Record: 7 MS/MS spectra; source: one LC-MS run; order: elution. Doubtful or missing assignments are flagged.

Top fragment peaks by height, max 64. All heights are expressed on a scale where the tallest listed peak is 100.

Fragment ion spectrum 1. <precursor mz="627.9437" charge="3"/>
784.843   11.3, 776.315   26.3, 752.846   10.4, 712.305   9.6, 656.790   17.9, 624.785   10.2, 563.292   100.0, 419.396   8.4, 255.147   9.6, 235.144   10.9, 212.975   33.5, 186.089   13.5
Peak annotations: 776.32: y12-NH3(2+); 656.79: y10(2+); 186.09: b3; 784.84: y12(2+); 752.85: y12-CH4SO(2+); 624.79: y10-CH4SO(2+); 712.31: y11-NH3(2+)
ID: GAGQQQSQEM(+15.99)M(+15.99)EVDRR
Assignment confidence: about even

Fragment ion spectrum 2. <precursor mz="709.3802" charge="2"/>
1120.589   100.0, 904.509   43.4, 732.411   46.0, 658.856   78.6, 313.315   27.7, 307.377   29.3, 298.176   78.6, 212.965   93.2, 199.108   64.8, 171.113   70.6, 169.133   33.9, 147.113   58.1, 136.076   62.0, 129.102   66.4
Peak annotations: 1120.59: y11; 298.18: b3; 658.86: y13(2+); 171.11: a2; 129.10: y1-H2O; 199.11: b2; 147.11: y1; 904.51: y9
ID: TPVTDTATGAVKEK
Assignment confidence: highly likely
PTMs: none | From protein: Very long-chain specific acyl-CoA dehydrogenase, mitochondrial (ACADVL, P48818)

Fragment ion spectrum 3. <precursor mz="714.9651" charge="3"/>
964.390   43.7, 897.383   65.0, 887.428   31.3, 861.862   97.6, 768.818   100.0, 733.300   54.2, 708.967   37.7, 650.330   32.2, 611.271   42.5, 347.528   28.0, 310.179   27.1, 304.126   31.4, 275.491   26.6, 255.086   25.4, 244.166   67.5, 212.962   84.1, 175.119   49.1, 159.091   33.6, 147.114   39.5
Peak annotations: 768.82: y12(2+); 861.86: y13(2+); 897.38: y14(2+); 733.30: y11(2+); 175.12: y1; 964.39: y7; 611.27: y9(2+); 708.97: parent-H2O(3+); 159.09: imm(W)
ID: EGYAWAEDKEHC(+71.04)EEYGR
Assignment confidence: highly likely
PTMs: propionamide on C12 | From protein: RNA-splicing ligase RtcB homolog (RTCB, Q5E9T9)

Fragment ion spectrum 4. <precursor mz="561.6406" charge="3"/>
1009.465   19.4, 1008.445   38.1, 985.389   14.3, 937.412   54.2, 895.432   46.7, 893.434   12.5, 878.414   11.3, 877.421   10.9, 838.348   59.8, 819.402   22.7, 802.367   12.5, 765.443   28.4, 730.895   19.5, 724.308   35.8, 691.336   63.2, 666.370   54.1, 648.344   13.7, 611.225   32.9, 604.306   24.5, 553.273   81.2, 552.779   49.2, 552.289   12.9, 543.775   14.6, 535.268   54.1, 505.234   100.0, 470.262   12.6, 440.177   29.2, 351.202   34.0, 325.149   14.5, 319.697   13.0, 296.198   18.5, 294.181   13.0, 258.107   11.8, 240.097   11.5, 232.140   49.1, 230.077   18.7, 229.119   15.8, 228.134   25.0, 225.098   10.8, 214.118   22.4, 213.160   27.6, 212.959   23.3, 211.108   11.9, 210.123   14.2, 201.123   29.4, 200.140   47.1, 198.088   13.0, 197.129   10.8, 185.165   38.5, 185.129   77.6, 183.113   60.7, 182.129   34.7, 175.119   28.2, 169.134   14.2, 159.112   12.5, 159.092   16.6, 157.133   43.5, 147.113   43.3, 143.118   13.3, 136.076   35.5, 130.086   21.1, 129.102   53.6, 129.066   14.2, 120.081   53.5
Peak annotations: 505.23: y5; 691.34: y7; 666.37: b6; 232.14: y2; 185.17: a2; 765.44: b7; 175.12: y1; 213.16: b2; 604.31: y6; 819.40: y8; 296.20: PVV internal; 470.26: b4; 802.37: y8-NH3
ID: VLEQPVVVQSVGTDGR
Assignment confidence: almost certain
PTMs: none | From protein: Large ribosomal subunit protein mL37 (MRPL37, A4FUC0)

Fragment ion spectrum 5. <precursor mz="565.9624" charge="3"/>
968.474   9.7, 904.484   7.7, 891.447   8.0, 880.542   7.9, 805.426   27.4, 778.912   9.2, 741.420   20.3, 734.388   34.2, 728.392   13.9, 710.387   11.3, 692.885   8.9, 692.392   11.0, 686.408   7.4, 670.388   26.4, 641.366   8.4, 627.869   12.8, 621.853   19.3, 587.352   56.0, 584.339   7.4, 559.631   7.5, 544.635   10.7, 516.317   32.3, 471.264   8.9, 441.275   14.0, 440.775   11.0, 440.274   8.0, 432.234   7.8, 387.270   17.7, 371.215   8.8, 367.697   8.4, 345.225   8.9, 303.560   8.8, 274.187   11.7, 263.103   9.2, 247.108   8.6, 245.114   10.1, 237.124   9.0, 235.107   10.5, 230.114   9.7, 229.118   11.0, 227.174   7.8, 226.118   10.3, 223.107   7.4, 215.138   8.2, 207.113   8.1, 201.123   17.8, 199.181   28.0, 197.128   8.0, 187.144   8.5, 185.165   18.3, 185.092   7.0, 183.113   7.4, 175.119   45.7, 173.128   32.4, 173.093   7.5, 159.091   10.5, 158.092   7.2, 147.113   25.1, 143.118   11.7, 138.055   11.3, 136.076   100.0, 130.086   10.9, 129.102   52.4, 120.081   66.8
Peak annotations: 136.08: imm(Y); 587.35: y5; 175.12: y1; 734.39: y6; 516.32: y4; 805.43: y7; 670.39: y6-CH4SO; 741.42: y7-CH4SO; 387.27: y3; 728.39: b7; 274.19: y2; 710.39: b7-H2O; 226.12: b2-NH3; 968.47: y8; 471.26: b4; 367.70: y6(2+); 641.37: b6; 891.45: b8; 904.48: y8-CH4SO; 584.34: b5; 158.09: y1-NH3
ID: NKDLIGSYAM(+15.99)AELVR
Assignment confidence: almost certain
PTMs: oxidation on M10 | From protein: ARVCF delta catenin family member (ARVCF, A0A3Q1LPQ8)

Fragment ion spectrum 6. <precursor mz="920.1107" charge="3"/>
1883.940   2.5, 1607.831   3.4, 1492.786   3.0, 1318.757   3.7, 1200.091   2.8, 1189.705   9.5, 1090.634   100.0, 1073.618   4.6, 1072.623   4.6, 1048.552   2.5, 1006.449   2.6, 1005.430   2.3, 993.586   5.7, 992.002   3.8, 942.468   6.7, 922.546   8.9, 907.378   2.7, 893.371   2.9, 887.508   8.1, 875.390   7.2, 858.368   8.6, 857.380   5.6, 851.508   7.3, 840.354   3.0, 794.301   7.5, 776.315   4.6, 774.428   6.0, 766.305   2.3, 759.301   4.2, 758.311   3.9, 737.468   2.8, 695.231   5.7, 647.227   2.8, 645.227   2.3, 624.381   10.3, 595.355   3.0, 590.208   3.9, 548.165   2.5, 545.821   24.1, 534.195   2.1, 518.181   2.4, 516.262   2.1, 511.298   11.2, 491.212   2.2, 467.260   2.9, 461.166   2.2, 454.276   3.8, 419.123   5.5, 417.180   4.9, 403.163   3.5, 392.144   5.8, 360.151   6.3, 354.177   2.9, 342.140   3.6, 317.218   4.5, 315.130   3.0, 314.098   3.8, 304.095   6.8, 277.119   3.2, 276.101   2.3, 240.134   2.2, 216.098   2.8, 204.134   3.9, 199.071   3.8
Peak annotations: 1090.63: y11; 545.82: y11(2+); 511.30: y5; 624.38: y6; 1189.71: y12; 922.55: y9; 858.37: b8-NH3; 851.51: y8; 875.39: b8; 304.10: C(+71.04)E internal; 942.47: y17(2+); 360.15: b4; 392.14: FED internal; 993.59: y10; 857.38: b8-H2O; 419.12: EDC(+71.04) internal; 417.18: C(+71.04)EL internal; 1073.62: y11-NH3; 776.32: b7; 317.22: y3; 759.30: b7-NH3; 758.31: b7-H2O; 204.13: y2; 992.00: y18(2+); 454.28: y4; 1318.76: y13; 342.14: b4-H2O; 403.16: C(+71.04)EV internal; 1607.83: y15; 277.12: FE internal; 1492.79: y14; 595.36: y12(2+); 467.26: PAANI internal; 354.18: PAAN internal; 737.47: y7; 216.10: NT internal; 1200.09: y21(2+); 548.17: EDC(+71.04)E internal; 1048.55: y19(2+); 1883.94: y17; 276.10: TC(+71.04) internal; 645.23: b6-H2O; 1005.43: b9-NH3; 240.13: PAA internal; 491.21: VFED internal; 534.20: b5
ID: GSNTC(+71.04)ELVFEDC(+71.04)EVPAANILGHLGK
Assignment confidence: almost certain
PTMs: propionamide on C5 and propionamide on C12 | From protein: Isovaleryl-CoA dehydrogenase, mitochondrial (IVD, Q3SZI8)

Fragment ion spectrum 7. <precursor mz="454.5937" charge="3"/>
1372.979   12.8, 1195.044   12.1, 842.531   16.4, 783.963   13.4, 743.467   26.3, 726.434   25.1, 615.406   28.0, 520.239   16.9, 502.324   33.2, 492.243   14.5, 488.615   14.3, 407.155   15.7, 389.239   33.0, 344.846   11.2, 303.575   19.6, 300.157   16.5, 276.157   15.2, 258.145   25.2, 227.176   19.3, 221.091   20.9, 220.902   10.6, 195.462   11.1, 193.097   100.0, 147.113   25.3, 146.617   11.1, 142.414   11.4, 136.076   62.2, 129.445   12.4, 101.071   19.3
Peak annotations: 193.10: a2; 136.08: imm(Y); 502.32: y4; 389.24: y3; 615.41: y5; 743.47: y6; 147.11: y1; 258.15: y2-H2O; 726.43: y6-NH3; 221.09: b2; 101.07: imm(Q); 227.18: LL internal; 520.24: b5; 300.16: ADI internal; 842.53: y7; 407.16: b4; 276.16: y2; 492.24: a5
ID: GYADIVQLLLEK
Assignment confidence: almost certain
PTMs: none | From protein: Osteoclast-stimulating factor 1 (OSTF1, Q8MJ50)

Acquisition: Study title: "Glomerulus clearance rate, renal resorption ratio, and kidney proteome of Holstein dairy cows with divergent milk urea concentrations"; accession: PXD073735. Derived from Bos taurus. Sample conditions: strain: German Holstein; material: kidney cortex and medulla; medium: total mixed ration, 15% crude protein. The digesting enzyme was trypsin. The experiment used Q Exactive HF as its mass spectrometer.